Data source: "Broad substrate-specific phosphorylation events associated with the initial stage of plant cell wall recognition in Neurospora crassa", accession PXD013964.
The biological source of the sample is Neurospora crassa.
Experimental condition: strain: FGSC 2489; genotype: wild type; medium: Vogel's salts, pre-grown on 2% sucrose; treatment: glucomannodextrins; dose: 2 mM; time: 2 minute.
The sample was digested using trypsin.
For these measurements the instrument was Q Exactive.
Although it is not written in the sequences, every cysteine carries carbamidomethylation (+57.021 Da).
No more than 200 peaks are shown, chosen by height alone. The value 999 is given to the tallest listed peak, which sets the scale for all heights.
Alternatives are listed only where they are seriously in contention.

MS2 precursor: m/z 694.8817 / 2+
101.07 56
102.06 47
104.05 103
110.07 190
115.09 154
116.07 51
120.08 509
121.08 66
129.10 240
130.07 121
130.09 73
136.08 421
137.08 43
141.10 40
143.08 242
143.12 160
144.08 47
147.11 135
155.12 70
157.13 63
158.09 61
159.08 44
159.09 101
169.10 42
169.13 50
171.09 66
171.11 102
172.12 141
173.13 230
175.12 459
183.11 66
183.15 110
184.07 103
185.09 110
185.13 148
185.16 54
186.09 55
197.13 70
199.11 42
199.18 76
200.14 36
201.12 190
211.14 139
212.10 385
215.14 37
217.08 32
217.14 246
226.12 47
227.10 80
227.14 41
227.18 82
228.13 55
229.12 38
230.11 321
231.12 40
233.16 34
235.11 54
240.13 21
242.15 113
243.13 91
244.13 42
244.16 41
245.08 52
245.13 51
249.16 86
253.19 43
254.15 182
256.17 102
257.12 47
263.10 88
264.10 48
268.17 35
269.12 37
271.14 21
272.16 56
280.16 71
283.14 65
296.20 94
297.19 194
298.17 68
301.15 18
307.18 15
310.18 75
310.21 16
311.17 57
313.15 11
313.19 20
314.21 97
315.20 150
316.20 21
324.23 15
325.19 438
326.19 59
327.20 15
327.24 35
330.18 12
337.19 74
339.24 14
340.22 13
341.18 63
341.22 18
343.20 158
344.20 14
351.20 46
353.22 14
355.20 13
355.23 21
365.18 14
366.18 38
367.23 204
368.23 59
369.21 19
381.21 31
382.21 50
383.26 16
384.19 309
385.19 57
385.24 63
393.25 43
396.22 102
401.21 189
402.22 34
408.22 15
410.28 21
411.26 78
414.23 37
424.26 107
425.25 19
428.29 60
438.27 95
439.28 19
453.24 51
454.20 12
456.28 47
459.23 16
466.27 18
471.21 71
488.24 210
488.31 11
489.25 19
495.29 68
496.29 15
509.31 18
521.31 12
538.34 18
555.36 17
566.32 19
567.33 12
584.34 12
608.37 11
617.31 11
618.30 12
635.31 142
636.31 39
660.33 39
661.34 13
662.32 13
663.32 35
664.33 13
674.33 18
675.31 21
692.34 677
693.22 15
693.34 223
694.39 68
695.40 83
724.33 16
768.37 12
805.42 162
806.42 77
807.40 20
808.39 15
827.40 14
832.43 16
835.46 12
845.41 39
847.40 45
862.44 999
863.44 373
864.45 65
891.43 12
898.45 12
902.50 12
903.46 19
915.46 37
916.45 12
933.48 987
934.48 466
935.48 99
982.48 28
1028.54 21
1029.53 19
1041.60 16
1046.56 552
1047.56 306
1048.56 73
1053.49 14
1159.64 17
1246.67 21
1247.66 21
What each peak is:
y1	175.12
y3	401.21
y4	488.24
y5	635.31
y6	692.34
y7	805.42
y8	862.44
y9	933.48
y10	1046.56
y11	1159.64
y12	1246.67
b2	143.08
b3	230.11
b4	343.20
b5	456.28
b7	584.34
y1-NH3	158.09
y3-NH3	384.19
y5-H2O	617.31
y6-H2O	674.33
y6-NH3	675.31
y8-NH3	845.41
y9-H2O	915.46
y9-NH3	916.45
y10-H2O	1028.54
y10-NH3	1029.53
b3-H2O	212.10
b4-H2O	325.19
b5-H2O	438.27
b6-H2O	509.31
b7-H2O	566.32
a2	115.09
a4	315.20
a5	428.29
int(GL-CO)	143.12
int(LA-CO)	157.13
int(AS)	159.08
int(GL)	171.11
int(SI-CO)	173.13
int(SI-H2O)	183.11
int(SP)	185.09
int(LA)	185.13
int(PE-CO)	199.11
int(IL-CO)	199.18
int(SI)	201.12
int(PE)	227.10
int(IL)	227.18
int(GLG)	228.13
int(FS)	235.11
int(LAG)	242.15
int(ASI-H2O)	254.15
int(ASI)	272.16
int(SIL-H2O)	296.20
int(SIL)	314.21
int(ILAG)	355.23
int(ASIL)	385.24
immonium E	102.06
immonium F	120.08
immonium F M+1	121.08
b3 M+1	231.12
a4 M+1	316.20
b4-H2O M+1	326.19
y3-NH3 M+1	385.19
y3 M+1	402.22
b5-H2O M+1	439.28
y4 M+1	489.25
b7-H2O M+1	567.33
y5 M+1	636.31
y6 M+1	693.34
y7 M+1	806.42
y8 M+1	863.44
y8 M+2	864.45
y9 M+1	934.48
y9 M+2	935.48
y10 M+1	1047.56
y10 M+2	1048.56
Candidate: AASILAGLGFSPER (0.99)
Formula: C62H101N17O19
Theoretical neutral mass: 1387.7460 Da
Bond coverage: 11 of 13
From protein: GCN20 (NCU04051, Q7RZG5)
Measured neutral mass: 1387.749 Da